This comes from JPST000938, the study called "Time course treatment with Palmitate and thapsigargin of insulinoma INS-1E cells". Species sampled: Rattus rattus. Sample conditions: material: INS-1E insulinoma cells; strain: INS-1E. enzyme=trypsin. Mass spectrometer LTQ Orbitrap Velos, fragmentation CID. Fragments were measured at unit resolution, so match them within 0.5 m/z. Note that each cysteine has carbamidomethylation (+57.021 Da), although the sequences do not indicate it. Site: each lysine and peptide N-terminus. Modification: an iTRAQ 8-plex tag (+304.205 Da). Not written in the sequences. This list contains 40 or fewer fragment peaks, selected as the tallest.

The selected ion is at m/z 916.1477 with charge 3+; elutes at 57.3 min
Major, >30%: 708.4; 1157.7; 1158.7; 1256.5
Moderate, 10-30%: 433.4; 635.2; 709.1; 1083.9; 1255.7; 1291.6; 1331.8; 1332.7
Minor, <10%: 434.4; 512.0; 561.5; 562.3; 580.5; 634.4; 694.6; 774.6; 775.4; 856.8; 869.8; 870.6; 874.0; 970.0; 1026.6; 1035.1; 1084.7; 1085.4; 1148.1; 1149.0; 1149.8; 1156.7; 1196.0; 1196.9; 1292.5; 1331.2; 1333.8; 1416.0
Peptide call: KAVDVFFPPEAQNDFPVAM[Oxidation]
Certainty: 98%
Mods: oxidation on M19
Theoretical neutral mass: 2745.4297 Da
Error: -3.1 ppm
Matched intensity: 57%
Bond coverage: 9 of 18
Protein match: Clathrin heavy chain 1 (Cltc, P11442)
Position in protein: 246-264
Peptide ends: one end was not made by the enzyme
Ions assigned:
  433.4 y(4)
  580.5 y(5)
  1331.8 y(12)
  512.0 b(4)++
  561.5 b(5)++
  635.2 b(6)++
  1416.0 b(7)
  708.4 b(7)++
  1026.6 b(13)++
  1083.9 b(14)++
  1157.7 b(15)++
  1255.7 b(17)++
  1291.6 b(18)++
  434.4 y(4) isotope
  1332.7 y(12) isotope